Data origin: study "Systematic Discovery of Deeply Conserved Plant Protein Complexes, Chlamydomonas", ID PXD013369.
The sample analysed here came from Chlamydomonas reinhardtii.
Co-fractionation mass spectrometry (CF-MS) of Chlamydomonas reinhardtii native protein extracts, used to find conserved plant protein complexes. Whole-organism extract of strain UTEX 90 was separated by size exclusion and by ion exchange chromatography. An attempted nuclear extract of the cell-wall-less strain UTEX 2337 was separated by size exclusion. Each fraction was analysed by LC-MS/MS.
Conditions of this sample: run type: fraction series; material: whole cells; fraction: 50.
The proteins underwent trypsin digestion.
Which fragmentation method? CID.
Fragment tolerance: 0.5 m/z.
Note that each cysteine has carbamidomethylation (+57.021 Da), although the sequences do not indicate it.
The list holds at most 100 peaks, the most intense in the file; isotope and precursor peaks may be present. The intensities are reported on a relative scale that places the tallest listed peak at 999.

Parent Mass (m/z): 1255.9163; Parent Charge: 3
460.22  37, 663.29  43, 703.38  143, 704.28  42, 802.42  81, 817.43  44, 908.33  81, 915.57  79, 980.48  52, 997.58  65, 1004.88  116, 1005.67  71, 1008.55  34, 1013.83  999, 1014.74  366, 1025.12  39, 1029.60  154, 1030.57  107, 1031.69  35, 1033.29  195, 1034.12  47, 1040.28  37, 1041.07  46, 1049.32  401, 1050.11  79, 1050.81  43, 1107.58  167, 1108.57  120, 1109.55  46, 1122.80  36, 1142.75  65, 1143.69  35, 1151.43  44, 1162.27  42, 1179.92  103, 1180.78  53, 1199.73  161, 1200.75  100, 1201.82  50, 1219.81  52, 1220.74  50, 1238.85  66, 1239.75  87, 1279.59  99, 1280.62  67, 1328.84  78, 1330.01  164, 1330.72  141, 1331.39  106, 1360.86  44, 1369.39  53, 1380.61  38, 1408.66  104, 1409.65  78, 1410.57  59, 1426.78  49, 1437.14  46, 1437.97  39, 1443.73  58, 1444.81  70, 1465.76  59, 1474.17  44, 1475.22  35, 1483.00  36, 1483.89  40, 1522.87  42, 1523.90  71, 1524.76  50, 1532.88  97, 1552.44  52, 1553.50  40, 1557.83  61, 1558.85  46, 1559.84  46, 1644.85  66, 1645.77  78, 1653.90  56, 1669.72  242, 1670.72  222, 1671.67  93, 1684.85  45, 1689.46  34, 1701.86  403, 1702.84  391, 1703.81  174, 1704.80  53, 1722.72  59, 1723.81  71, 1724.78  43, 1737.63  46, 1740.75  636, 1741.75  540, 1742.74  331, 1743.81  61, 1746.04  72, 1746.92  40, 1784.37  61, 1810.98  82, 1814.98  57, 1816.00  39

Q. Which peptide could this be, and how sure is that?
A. AKYGQDACNVGDEGGFAPNIGSNDEGLNLVNEAIEK, probability 99%

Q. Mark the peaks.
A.
y(19)++	1013.83
b(17)+	1740.75
b(17)+ isotope	1741.75
y(16)+	1701.86
y(20)++	1049.32
y(16)+ isotope	1702.84
b(16)+	1669.72
b(16)+ isotope	1670.72
b(20)++	1033.29
b(10)+	1107.58
y(26)++	1330.01
y(11)+	1199.73
y(9)+	1029.60
y(6)+	703.38
b(10)+ isotope	1108.57
y(9)+ isotope	1030.57
b(13)+	1408.66
y(23)++	1179.92
y(11)+ isotope	1200.75
b(12)+	1279.59
y(17)++	908.33
y(7)+	802.42
y(8)+	915.57
y(12)+	1328.84
b(13)+ isotope	1409.65
b(17)-NH3+	1723.81
b(12)+ isotope	1280.62
y(15)+	1644.85
y(10)+	1142.75
y(14)+	1557.83
b(14)+	1465.76
b(17)-H2O+	1722.72
y(13)+	1443.73
y(17)+	1814.98
b(32)++	1653.90
y(30)++	1552.44
a(9)+	980.48
y(14)+ isotope	1558.85
y(16)-NH3+	1684.85
b(6)+	663.29
b(17)-NH3+ isotope	1724.78
y(6)+ isotope	704.28
y(17)+ isotope	1816.00
y(4)+	460.22
y(21)++	1122.80
y(10)+ isotope	1143.69
b(33)++	1689.46
b(9)+	1008.55

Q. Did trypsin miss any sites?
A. 1 missed, following K2.